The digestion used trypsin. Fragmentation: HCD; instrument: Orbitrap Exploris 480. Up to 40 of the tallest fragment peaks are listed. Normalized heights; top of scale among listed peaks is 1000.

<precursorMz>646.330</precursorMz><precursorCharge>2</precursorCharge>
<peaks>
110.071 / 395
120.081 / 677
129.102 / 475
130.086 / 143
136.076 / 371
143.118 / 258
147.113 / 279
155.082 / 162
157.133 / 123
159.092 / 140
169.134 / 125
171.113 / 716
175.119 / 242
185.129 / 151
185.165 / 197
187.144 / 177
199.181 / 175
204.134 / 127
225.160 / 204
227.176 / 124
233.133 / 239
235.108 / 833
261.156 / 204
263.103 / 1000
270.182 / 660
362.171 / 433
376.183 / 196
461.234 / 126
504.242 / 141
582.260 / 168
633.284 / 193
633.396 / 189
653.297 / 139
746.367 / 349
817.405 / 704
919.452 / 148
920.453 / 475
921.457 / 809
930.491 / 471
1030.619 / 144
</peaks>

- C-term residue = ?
  Lysine [K].

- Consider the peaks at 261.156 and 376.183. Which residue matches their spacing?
  The gap is 115.027, which matches aspartate (D), residue mass 115.027.

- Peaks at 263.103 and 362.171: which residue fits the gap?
  Spacing 99.068 -> valine (V), residue mass 99.068.

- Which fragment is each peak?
  147.11 y1+, 204.13 y2+, 261.16 y3+, 376.18 y4+, 504.24 y5+, 633.28 y6+, 746.37 y7+, 817.41 y8+, 930.49 y9+, 263.10 b2+, 362.17 b3+, 129.10 y1-H2O+, 130.09 y1-NH3+, 235.11 a2+, 157.13 int IA-CO, 185.13 int IA, 120.08 immonium F

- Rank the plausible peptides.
  DFVIALEQDGGK (confidence 0.99)

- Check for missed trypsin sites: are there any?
  Count: 0.

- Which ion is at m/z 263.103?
  What appears at m/z 263.103 is b2+, namely the first 2 residues (DF), charge 1+.